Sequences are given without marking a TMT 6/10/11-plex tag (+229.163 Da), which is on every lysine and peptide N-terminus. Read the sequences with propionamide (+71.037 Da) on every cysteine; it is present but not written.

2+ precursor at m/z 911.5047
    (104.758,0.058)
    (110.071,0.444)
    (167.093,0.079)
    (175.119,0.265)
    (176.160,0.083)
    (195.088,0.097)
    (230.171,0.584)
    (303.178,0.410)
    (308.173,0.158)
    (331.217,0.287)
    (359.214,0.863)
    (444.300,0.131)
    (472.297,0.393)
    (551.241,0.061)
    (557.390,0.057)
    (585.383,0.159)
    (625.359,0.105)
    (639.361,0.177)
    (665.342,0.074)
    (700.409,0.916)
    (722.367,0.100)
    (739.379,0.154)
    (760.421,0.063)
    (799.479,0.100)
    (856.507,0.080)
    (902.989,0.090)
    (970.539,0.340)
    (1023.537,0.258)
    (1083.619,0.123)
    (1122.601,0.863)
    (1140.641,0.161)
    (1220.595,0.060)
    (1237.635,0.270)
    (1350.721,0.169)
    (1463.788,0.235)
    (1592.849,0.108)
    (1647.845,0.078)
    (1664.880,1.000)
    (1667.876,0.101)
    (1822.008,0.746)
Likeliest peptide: ELLDVGNIGHLEQR
Certainty: 99%
Runners-up: none
Mods: only the fixed ones
Chemical formula: C76[13C]4H133N22[15N]O25
Monoisotopic mass: 1820.9948 Da
Error: +0.1 ppm
Share of listed intensity explained: 85%
Backbone bonds with an ion: 12 of 13
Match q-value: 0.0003
Species: Mus musculus
Measured neutral mass: 1820.995 Da
Ions assigned: 175.119 [y1]; 303.178 [y2]; 739.379 [y6]; 1023.537 [y9]; 1122.601 [y10]; 1237.635 [y11]; 1350.721 [y12]; 1463.788 [y13]; 359.214 [b1]; 472.297 [b2]; 585.383 [b3]; 700.409 [b4]; 799.479 [b5]; 856.507 [b6]; 970.539 [b7]; 1083.619 [b8]; 1140.641 [b9]; 639.361 [b10^2]; 760.421 [b12^2]; 665.342 [y5-NH3]; 722.367 [y6-NH3]; 1220.595 [y11-NH3]; 331.217 [a1]; 444.300 [a2]; 557.390 [a3]; 902.989 [parent-NH3^2]; 1822.008 [parent]; 167.093 [int GH-CO]; 195.088 [int GH]; 308.173 [int IGH]; 110.071 [H immonium]; 230.171 [intact tag]

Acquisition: The origin of the sample is Mus musculus. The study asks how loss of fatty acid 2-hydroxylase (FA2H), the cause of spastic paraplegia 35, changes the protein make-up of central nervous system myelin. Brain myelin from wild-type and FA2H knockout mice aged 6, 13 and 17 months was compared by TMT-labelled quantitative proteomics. Sample details: material: brain myelin; mixed conditions: wild type and FA2H knockout at 6, 13 and 17 months. The proteins underwent trypsin digestion. The mass spectrometer used for acquisition was LTQ Orbitrap Velos. Fragment peaks have been charge-reduced to 1+ wherever their charge could be determined.